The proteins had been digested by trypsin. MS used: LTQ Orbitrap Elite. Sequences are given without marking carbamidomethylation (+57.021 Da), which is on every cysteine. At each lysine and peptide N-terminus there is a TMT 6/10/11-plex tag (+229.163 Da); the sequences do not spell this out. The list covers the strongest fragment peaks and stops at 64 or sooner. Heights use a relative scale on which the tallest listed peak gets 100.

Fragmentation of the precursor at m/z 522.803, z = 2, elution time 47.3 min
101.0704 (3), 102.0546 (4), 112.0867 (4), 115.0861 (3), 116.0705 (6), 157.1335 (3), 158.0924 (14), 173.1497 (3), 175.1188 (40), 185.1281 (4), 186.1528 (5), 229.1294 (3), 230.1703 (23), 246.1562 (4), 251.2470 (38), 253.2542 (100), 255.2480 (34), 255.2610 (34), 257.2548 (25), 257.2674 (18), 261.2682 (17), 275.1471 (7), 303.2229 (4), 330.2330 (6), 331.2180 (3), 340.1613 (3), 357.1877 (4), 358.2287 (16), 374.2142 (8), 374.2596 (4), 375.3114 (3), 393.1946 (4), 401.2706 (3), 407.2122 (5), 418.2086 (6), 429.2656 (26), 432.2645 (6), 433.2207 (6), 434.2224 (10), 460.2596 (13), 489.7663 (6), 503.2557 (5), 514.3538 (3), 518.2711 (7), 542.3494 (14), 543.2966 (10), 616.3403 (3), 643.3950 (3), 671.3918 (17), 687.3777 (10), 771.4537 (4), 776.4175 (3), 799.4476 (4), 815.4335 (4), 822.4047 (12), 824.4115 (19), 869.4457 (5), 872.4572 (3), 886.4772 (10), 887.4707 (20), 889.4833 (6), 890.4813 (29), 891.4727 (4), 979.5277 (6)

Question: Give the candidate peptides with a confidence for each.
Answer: {"QAIEQAR": 0.99}

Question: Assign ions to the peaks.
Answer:
- imm. Q, 101.0704
- imm. E, 102.0546
- imm. R-NH3, 112.0867
- y1-NH3, 158.0924
- y1, 175.1188
- y2-NH3, 229.1294
- tag ion, 230.1703
- y2, 246.1562
- a1, 330.2330
- y3-NH3, 357.1877
- b1, 358.2287
- y3, 374.2142
- a2, 401.2706
- b2, 429.2656
- y4, 503.2557
- a3, 514.3538
- b3, 542.3494
- y5, 616.3403
- a4, 643.3950
- b4, 671.3918
- y6, 687.3777
- a5, 771.4537
- b5, 799.4476

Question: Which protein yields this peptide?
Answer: Probable glutamine--tRNA ligase (MGAL_10B092239B, A0A8B6FWA8), residues 35 to 41.

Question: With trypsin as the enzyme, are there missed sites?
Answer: Missed cleavages: none.

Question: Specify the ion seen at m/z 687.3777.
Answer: It is y6 at m/z 687.3777: the last 6 residues (AIEQAR), charge 1+.